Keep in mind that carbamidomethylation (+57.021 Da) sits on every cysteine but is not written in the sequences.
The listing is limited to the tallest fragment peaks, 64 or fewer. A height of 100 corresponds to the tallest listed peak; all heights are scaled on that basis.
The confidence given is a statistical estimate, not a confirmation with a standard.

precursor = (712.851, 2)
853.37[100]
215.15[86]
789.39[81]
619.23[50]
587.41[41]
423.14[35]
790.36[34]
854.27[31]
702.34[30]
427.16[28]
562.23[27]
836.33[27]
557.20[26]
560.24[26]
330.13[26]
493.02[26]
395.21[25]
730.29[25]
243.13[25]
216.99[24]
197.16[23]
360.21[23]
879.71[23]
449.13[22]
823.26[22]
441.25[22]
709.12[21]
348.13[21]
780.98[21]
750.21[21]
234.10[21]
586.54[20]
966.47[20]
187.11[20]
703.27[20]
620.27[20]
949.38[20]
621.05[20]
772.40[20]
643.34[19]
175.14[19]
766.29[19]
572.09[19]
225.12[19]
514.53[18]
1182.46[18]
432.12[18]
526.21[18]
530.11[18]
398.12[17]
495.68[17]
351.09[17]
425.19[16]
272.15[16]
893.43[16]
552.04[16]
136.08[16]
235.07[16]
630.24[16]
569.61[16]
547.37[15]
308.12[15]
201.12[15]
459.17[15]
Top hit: ELTDISM(+15.99)GLTNSK - very high
PTMs: oxidation on M7
Molecular formula: C58H101N15O24S
Calculated monoisotopic mass: 1423.6865 Da
Matched intensity: 40%
Bonds covered: 9 of 12
From protein: Methyltransferase type 11 (Tery_3753, Q10Y69)
Organism: Trichodesmium erythraeum
Observed mass: 1423.687 Da
Fragment ions: 215.15 a2, 225.12 b2-H2O, 234.10 y2, 243.13 b2, 330.13 y3-H2O, 348.13 y3, 427.16 y8++, 432.12 y4-NH3, 449.13 y4, 459.17 b4, 562.23 y5, 572.09 b5, 619.23 y6, 620.27 y6 13C, 766.29 y7, 836.33 y8-NH3, 853.37 y8, 854.27 y8 13C, 949.38 y9-NH3, 966.47 y9, 1182.46 y11

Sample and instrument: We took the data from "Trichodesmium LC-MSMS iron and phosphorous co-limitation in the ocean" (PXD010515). The sample analysed here came from Trichodesmium erythraeum IMS101. Sample conditions: strain: IMS101. Peptides were produced with trypsin as the protease. The data come from Orbitrap Fusion. Expect fragment mass errors of up to 0.5 m/z.